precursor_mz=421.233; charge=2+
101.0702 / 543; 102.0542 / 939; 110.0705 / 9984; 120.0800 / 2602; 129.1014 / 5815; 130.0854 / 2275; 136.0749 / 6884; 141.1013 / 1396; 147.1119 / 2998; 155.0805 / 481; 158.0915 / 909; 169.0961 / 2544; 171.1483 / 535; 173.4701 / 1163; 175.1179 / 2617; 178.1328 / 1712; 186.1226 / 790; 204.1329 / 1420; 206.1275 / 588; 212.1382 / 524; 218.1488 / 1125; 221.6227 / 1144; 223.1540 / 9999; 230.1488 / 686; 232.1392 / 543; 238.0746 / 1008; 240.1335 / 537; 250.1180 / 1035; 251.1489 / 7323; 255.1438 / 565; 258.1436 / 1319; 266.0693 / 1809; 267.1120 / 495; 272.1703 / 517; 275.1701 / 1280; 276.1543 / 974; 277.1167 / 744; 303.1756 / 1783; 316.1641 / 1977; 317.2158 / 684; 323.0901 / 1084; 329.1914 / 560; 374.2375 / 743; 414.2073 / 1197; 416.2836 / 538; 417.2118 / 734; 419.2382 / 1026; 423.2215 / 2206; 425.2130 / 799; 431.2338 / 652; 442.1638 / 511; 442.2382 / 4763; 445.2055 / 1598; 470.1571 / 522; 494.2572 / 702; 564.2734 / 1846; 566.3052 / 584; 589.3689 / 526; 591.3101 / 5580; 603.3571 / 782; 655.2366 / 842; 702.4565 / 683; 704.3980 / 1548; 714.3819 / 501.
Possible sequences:
- HLPAFEK	99%
Calculated monoisotopic mass: 840.4494 Da
Bonds covered: 6 of 6
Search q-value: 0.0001
Observed mass: 840.451 Da
Residues the ladder does not order: none
Fragment ions:
| m/z | ion |
|---|---|
| 147.1119 | y(1)+ |
| 276.1543 | y(2)+ |
| 423.2215 | y(3)+ |
| 494.2572 | y(4)+ |
| 591.3101 | y(5)+ |
| 704.3980 | y(6)+ |
| 251.1489 | b(2)+ |
| 419.2382 | b(4)+ |
| 566.3052 | b(5)+ |
| 129.1014 | y(1)-H2O+ |
| 130.0854 | y(1)-NH3+ |
| 258.1436 | y(2)-H2O+ |
| 223.1540 | a(2)+ |
| 141.1013 | int. PA-CO |
| 169.0961 | int. PA |
| 277.1167 | int. FE |
| 316.1641 | int. PAF |
| 445.2055 | int. PAFE |
| 102.0542 | Imm-E |
| 110.0705 | Imm-H |
| 120.0800 | Imm-F |

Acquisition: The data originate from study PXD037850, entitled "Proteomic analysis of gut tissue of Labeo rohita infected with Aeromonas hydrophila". The sample originates from Labeo rohita. Experimental condition: material: intestine tissue; treatment: vehicle (PBS injection); time: 48 hours post infection. The protease used was trypsin. Data were collected with HCD fragmentation on Orbitrap Fusion.